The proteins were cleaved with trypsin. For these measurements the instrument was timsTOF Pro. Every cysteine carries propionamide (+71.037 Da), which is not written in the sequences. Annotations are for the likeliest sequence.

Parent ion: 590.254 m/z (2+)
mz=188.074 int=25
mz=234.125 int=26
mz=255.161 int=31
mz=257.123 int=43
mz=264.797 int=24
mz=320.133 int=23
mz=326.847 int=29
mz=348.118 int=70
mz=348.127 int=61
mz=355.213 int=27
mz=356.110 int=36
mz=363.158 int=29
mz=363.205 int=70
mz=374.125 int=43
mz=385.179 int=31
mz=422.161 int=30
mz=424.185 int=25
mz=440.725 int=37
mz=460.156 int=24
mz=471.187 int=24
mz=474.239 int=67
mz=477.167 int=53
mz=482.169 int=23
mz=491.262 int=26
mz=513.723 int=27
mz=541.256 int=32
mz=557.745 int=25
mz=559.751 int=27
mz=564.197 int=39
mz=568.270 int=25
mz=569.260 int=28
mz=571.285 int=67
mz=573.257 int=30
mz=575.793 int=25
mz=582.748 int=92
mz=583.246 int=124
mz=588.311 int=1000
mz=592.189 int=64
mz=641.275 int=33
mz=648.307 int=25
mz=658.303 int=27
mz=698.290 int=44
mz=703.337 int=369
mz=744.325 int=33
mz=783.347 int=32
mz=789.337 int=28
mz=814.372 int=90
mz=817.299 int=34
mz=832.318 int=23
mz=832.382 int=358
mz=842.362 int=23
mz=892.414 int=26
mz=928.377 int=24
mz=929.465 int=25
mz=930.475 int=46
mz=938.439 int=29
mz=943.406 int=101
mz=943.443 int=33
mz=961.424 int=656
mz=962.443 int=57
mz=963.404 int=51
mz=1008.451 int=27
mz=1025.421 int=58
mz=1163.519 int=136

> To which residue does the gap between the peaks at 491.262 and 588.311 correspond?
The spacing comes out at 97.049. That corresponds to proline (P), residue mass 97.053.

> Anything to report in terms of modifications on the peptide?
The answer is no.

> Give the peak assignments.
{"320.133": "a3", "348.118": "b3", "363.205": "y3", "474.239": "y4-17", "477.167": "b4", "491.262": "y4", "564.197": "a5", "571.285": "y5-17", "588.311": "y5", "592.189": "b5", "703.337": "y6", "814.372": "y7-18", "817.299": "b7", "832.382": "y7", "943.406": "y8-18", "961.424": "y8"}

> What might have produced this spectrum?
SMEEDPQTSR
Probability: 99%

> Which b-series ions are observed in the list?
b3, b4, b5 and b7.

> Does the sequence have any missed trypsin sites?
Zero.

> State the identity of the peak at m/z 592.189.
m/z 592.189 is due to b5, that is, the first 5 residues (SMEED), charge 1+.

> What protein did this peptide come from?
DNA-dependent protein kinase catalytic subunit (PRKDC, P78527), residues 237 to 246.